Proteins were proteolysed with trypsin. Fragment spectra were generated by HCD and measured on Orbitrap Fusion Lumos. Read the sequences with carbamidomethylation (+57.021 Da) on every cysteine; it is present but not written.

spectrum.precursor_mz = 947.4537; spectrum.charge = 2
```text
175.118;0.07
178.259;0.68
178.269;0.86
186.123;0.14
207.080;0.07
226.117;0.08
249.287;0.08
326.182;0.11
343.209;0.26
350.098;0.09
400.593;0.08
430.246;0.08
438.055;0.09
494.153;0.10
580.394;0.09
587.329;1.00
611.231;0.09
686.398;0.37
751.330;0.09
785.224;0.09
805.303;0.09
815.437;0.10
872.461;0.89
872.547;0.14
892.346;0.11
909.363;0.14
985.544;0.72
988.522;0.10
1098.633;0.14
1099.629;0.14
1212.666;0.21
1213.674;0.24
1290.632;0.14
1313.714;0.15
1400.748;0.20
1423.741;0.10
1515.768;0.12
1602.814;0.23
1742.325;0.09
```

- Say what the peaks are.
  175.118 = y1; 326.182 = y3-NH3; 343.209 = y3; 350.098 = int M[+15.9949]SD; 494.153 = b5; 587.329 = y5; 686.398 = y6; 815.437 = y7; 872.461 = y8; 892.346 = b9-NH3; 909.363 = b9; 985.544 = y9; 1098.633 = y10; 1099.629 = y10 13C; 1212.666 = y11; 1213.674 = y11 13C; 1313.714 = y12; 1400.748 = y13; 1515.768 = y14; 1602.814 = y15

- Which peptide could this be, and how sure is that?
  GSM[+15.9949]SDSTNILGEVPFPAR
Est. probability: 99%

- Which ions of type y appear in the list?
  y1, y3, y5, y6, y7, y8, y9, y10, y11, y12, y13, y14 and y15.